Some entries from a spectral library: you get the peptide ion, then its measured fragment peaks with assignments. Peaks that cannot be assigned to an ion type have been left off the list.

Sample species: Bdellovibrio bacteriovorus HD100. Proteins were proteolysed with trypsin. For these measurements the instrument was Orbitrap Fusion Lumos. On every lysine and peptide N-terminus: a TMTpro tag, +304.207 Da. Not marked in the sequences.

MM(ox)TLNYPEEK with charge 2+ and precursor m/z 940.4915
305.214, 18 [whole tag]
408.262, 11 [a1]
436.255, 28 [b1]
451.320, 39 [y1]
580.362, 16 [y2]
620.338, 17 [b3-CH4SO]
806.457, 100 [y4]
847.469, 25 [b5-CH4SO]
908.495, 95 [prec-CH4SO(2+)]
911.456, 22 [b5]
969.522, 25 [y5]
1010.532, 29 [b6-CH4SO]
1196.643, 15 [y7]
Probability: 95%